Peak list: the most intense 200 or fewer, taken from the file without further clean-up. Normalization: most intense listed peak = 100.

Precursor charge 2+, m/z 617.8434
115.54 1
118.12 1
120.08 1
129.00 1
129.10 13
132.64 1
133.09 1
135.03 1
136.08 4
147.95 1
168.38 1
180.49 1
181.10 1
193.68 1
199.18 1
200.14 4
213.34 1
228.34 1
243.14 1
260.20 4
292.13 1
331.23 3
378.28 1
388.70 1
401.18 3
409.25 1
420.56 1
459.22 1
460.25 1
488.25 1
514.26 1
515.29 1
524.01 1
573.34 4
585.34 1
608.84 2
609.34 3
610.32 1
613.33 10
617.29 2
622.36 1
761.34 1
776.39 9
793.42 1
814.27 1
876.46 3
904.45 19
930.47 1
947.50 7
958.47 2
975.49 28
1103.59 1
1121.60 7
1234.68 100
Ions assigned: 260.20 is y2+ | 331.23 is y3+ | 622.36 is y5+ | 401.18 is b3+ | 514.26 is b4+ | 613.33 is b5+ | 776.39 is b6+ | 388.70 is b6++ | 904.45 is b7+ | 975.49 is b8+ | 488.25 is b8++ | 1103.59 is b9+ | 958.47 is b8-NH3+ | 585.34 is a5+ | 876.46 is a7+ | 947.50 is a8+ | 608.84 is parent-H2O++ | 1234.68 is parent+ | 136.08 is Imm-Y
Peptide candidates:
1) REDLVYQAKL: high
PTMs: none | Chemical formula: C55H91N15O17 | Calculated mass: 1233.6717 Da | Matched intensity: 78% | Bonds covered: 7 of 9 | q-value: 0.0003

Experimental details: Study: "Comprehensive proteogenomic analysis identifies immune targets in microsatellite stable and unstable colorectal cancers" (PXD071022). The sample was taken from Homo sapiens. Experimental condition: material: primary tumor tissue (colon); clinical group: colorectal adenocarcinoma; extract: HLA class I peptides (W6/32 immunoprecipitation). Protease treatment was omitted before the peptides were measured. The spectra were recorded on Orbitrap Ascend.